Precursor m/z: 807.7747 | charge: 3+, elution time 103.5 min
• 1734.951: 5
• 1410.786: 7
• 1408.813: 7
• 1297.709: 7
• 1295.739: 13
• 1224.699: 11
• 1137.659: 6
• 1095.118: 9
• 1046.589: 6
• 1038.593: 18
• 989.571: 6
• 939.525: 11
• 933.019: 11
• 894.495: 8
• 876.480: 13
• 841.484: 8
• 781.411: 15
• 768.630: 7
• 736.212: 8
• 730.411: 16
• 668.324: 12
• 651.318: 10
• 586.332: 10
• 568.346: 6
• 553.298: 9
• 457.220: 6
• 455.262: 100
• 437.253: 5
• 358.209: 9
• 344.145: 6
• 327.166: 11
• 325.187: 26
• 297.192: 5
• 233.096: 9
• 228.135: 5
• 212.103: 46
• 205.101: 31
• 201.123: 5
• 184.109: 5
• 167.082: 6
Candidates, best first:
  TMPNILDDIIASVVENKIPPNK - very strong, 99%
PTMs: none
Formula: C107H181N27O34S
Precursor mass error: +1.6 ppm
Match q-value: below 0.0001
Protein's organism: Mus musculus
Stretches of unproven order: T1-M2, D7-I9, E15-K17, P20-K22
Fragment matches: {"y_3": 358.209, "y_4": 455.262, "y_4²⁺": 228.135, "y_5": 568.346, "y_8": 939.525, "y_9": 1038.593, "y_10": 1137.659, "y_11": 1224.699, "y_12": 1295.739, "y_13": 1408.813, "y_16²⁺": 876.480, "y_17²⁺": 933.019, "y_18²⁺": 989.571, "y_19²⁺": 1046.589, "y_20²⁺": 1095.118, "y_20³⁺": 730.411, "b_2": 233.096, "y_4-H2O": 437.253, "y_16-NH3": 1734.951, "a_2": 205.101, "internal PN-CO": 184.109, "internal PN": 212.103, "internal PNI": 325.187, "internal LDD": 344.145, "internal PNILD": 553.298, "internal PNILDD": 668.324}

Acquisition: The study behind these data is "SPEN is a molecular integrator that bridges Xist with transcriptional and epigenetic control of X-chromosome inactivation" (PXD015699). Sampled organism(s): Mus musculus. Experimental condition: material: nuclear extract; extract: GFP-trap immunoprecipitate. Proteolytic enzyme: trypsin. The instrument in this experiment was Q Exactive HF-X; ions were fragmented by HCD.